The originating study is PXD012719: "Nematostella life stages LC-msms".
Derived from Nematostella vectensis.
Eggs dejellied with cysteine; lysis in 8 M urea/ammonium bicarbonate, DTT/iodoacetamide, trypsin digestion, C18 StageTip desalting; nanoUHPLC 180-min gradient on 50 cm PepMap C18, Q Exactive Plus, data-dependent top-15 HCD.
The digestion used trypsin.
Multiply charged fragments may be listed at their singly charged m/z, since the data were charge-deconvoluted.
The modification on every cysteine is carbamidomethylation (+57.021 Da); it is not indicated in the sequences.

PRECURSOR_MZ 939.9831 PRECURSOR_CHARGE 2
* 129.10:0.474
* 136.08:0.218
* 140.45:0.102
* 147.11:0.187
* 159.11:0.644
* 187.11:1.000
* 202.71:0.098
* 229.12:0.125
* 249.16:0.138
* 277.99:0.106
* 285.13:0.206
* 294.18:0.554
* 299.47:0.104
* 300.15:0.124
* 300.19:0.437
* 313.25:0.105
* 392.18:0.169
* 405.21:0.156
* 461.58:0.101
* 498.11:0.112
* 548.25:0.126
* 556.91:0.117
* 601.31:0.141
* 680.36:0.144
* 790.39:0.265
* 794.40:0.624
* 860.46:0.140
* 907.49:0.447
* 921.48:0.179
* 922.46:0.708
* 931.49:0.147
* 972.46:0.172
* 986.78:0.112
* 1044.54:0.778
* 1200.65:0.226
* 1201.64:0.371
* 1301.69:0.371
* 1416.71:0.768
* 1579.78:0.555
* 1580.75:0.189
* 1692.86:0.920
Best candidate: SVIYDTGVHLGGEKEFK
Posterior probability: 99%
Next best: none
Modified residues: none; Molecular formula: C85H131N21O27; Calculated monoisotopic mass: 1877.9523 Da; Matched intensity: 72%; Backbone bonds with an ion: 11 of 16; Species: Nematostella vectensis; Precursor neutral mass: 1877.952 Da; Residues the ladder does not order: S1-V2, G7-V8, E13-E15
Matched peaks: 147.11: y1, 294.18: y2, 680.36: y5, 794.40: y7, 907.49: y8, 1044.54: y9, 1200.65: y11, 1301.69: y12, 1416.71: y13, 1579.78: y14, 790.39: y14(2+), 1692.86: y15, 187.11: b2, 300.19: b3, 972.46: b9, 129.10: y1-18, 405.21: y3-18, 159.11: a2, 392.18: int(IYD), 136.08: imm(Y)